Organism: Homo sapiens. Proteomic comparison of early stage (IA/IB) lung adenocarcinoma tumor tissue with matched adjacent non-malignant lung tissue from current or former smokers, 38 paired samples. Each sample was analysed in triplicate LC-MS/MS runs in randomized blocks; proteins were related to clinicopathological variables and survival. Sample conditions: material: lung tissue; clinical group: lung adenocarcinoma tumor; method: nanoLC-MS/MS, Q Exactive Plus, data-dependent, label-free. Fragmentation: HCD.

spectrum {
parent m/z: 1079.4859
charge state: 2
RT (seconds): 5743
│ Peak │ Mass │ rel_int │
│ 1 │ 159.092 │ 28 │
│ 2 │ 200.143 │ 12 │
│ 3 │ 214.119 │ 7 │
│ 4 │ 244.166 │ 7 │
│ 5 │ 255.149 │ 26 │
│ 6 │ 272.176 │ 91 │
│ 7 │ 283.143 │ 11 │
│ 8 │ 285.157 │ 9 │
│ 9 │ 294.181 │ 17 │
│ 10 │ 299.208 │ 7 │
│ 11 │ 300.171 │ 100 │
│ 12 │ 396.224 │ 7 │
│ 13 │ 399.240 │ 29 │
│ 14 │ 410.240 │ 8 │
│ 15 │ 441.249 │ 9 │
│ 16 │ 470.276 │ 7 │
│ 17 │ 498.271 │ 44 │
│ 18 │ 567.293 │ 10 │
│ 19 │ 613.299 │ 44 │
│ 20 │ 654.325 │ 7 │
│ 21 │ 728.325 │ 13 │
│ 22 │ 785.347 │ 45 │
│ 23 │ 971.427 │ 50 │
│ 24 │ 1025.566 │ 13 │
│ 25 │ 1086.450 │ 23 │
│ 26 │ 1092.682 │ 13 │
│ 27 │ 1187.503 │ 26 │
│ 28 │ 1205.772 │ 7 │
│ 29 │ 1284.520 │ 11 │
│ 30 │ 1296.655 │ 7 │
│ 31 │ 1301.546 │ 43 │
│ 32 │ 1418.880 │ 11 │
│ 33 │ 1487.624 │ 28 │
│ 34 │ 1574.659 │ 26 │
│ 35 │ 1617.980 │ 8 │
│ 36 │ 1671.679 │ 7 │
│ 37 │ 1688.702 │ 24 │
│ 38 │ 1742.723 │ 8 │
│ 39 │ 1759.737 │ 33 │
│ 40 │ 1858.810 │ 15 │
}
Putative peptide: WLVANSWNTDWGDN[Deamidated]GFFK
Estimated probability: 0.99
Alternatives: none
Modified residues: deamidation on N14
Formula: C102H132N24O29
Precursor error: -0.9 ppm
Share of listed intensity explained: 84%
Cleavages seen: 15 of 17
Organism: Homo sapiens
Order not shown by the fragments: W1-L2, F17-K18
Fragment annotation: 294.181 (y(2) +FK), 441.249 (y(3) +F), 498.271 (y(4) +G), 613.299 (y(5) +N[Deamidated]), 728.325 (y(6) +D), 785.347 (y(7) +G), 971.427 (y(8) +W), 1086.450 (y(9) +D), 1187.503 (y(10) +T), 1301.546 (y(11) +N), 1487.624 (y(12) +W), 1574.659 (y(13) +S), 1688.702 (y(14) +N), 1759.737 (y(15) +A), 1858.810 (y(16) +V), 300.171 (b(2) +WL), 399.240 (b(3) +V), 470.276 (b(4) +A), 1284.520 (y(11)-NH3), 1671.679 (y(14)-NH3), 1742.723 (y(15)-NH3), 567.293 (b(5)-NH3), 654.325 (b(6)-NH3), 272.176 (a(2)), 285.157 (internal-VAN), 159.092 (Imm-W)